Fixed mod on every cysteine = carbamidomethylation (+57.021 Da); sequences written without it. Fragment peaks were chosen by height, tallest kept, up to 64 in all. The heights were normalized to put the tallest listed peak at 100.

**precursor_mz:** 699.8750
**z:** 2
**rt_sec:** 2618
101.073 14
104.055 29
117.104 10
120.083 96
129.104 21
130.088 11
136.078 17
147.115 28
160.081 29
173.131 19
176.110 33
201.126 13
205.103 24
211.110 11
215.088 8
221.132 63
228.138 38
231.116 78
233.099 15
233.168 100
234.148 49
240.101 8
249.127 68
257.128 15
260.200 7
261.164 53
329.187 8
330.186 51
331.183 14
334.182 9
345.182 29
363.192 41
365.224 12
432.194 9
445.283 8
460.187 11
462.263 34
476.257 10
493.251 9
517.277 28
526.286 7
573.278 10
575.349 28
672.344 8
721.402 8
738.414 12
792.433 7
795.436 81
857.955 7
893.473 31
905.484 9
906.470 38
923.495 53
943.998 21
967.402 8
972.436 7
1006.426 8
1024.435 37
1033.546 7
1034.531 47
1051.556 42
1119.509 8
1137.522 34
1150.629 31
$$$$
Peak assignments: 147.115 -> y1, 234.148 -> y2, 363.192 -> y3, 462.263 -> y4, 575.349 -> y5, 738.414 -> y6, 795.436 -> y7, 923.495 -> y8, 1051.556 -> y9, 526.286 -> y9++, 1150.629 -> y10, 249.127 -> b2, 476.257 -> b4, 129.104 -> y1-H2O, 130.088 -> y1-NH3, 345.182 -> y3-H2O, 905.484 -> y8-H2O, 906.470 -> y8-NH3, 1033.546 -> y9-H2O, 1034.531 -> y9-NH3, 517.277 -> y9-H2O++, 231.116 -> b2-H2O, 330.186 -> b3-H2O, 221.132 -> a2, 173.131 -> TV-CO internal, 201.126 -> TV internal, 228.138 -> VQ internal, 257.128 -> QQ internal, 329.187 -> TVQ internal, 334.182 -> GYL internal, 101.073 -> Q immonium, 120.083 -> F immonium, 136.078 -> Y immonium
ID: FTVQQGYLVESK 99%
Elemental formula: C64H99N15O20 | Explained intensity: 65% | Precursor neutral mass: 1397.735 Da

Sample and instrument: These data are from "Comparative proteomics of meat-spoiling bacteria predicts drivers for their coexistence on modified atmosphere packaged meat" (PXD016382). Sample details: material: bacterial cells; medium: meat simulation medium; time: exponential growth phase. Protein digestion was performed with trypsin. Fragmentation by HCD; spectra measured on Q Exactive HF-X.